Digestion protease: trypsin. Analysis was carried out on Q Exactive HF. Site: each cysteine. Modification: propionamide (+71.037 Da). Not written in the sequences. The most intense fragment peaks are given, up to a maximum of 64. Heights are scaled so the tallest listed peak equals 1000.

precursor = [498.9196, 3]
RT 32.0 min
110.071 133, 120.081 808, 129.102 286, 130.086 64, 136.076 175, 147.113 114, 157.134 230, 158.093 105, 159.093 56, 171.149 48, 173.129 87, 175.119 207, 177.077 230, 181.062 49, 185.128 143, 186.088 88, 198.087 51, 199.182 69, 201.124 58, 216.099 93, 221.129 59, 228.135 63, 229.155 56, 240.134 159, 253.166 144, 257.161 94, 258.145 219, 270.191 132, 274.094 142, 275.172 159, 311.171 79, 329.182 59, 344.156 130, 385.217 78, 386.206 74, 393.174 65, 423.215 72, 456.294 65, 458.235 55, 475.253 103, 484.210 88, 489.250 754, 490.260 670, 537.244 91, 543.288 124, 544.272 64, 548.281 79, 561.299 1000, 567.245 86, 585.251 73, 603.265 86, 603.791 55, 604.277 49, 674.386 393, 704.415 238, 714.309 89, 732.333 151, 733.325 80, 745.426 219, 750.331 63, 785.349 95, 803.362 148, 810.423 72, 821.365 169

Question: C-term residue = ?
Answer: Lysine [K].

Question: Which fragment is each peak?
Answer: [(147.113, "y1"), (275.172, "y2"), (490.260, "y4"), (561.299, "y5"), (674.386, "y6"), (745.426, "y7"), (258.145, "b2"), (603.265, "b5"), (750.331, "b6"), (821.365, "b7"), (129.102, "y1-18"), (130.086, "y1-17"), (257.161, "y2-18"), (385.217, "y3-18"), (386.206, "y3-17"), (543.288, "y5-18"), (544.272, "y5-17"), (329.182, "y6-17^2+"), (240.134, "b2-18"), (484.210, "b4-18"), (585.251, "b5-18"), (803.362, "b7-18"), (157.134, "internal AL-28"), (185.128, "internal AL"), (198.087, "internal SQ-18"), (216.099, "internal SQ"), (344.156, "internal SQQ"), (120.081, "imm. F")]

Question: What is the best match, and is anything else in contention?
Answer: EKQ[+0.9840]DTFALASQQK [very likely, 95%]

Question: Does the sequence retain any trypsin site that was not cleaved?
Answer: 1, after K2.

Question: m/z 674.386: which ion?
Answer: At m/z 674.386 the ion is y6, which denotes the last 6 residues (LASQQK), charge 1+.

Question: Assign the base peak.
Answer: The peak at m/z 561.299 is the ion y5, which here means the last 5 residues (ASQQK), charge 1+.

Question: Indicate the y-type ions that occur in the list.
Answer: y1, y2, y4, y5, y6 and y7.